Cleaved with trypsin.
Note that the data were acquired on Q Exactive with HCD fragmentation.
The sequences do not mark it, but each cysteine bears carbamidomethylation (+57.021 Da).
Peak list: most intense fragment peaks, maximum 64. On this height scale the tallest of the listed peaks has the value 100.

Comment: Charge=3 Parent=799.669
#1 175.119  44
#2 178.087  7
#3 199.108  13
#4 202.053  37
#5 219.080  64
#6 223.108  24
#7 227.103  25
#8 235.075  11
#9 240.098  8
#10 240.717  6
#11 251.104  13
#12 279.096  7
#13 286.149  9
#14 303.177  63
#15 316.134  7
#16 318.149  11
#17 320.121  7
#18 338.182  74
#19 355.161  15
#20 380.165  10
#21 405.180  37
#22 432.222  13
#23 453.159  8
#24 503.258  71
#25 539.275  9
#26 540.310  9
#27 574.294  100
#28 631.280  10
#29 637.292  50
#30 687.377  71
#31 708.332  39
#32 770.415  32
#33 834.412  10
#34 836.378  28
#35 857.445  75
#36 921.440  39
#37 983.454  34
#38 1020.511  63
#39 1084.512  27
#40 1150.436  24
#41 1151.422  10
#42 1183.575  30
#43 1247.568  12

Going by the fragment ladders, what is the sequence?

Converting the precursor at m/z 799.669 (3+) to neutral mass gives 2395.985 Da.

Reading the y ions from the C-terminus, with water plus a proton (19.018) as the start:
y1 175.119: +156.101 = R
y2 303.177: +128.058 = Q
y3 432.222: +129.045 = E
y4 503.258: +71.036 = A
y5 574.294: +71.036 = A
y6 687.377: +113.083 = L/I
y7 834.412: +147.035 = M(+15.99)
y8 921.440: +87.028 = S
y9 1084.512: +163.072 = Y
y10 1247.568: +163.056 = Y
From the last y ion to the intact peptide (MH+): 1149.42 = residues left unassigned

Reading from the N-terminal end, the b series starts at a proton (1.007):
b2 219.080: +218.073 = possibly A + M(+15.99), or M + S
b3 318.149: +99.069 = V
b4 405.180: +87.031 = S
b6 631.280: +226.100 = possibly E + P
b? 1150.436: +519.156 = residues left unassigned

From these steps alone: {218.073}VS{226.100}{519.156}YYSM[+15.9949]LAAEQR. Any L could be I.

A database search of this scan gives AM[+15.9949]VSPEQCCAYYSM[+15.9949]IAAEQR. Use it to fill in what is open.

218.073 = AM[+15.9949] (calculated 218.073)
226.100 = PE (calculated 226.095)
519.156 = QC[+57.0215]C[+57.0215]A (calculated 519.157)
The whole peptide comes to 2395.991 Da, against 2395.985 measured.

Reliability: 99%
Ions assigned:
175.119,y1+
199.108,internal PE-CO
219.080,b2+
223.108,internal YS-CO
227.103,internal PE
235.075,internal SM[+15.9949]
251.104,internal YS
286.149,y2-NH3+
303.177,y2+
318.149,b3+
355.161,internal PEQ
405.180,b4+
432.222,y3+
503.258,y4+
574.294,y5+
631.280,b6+
687.377,y6+
770.415,y7-CH4SO+
834.412,y7+
857.445,y8-CH4SO+
921.440,y8+
1020.511,y9-CH4SO+
1084.512,y9+
1150.436,b10+
1183.575,y10-CH4SO+
1247.568,y10+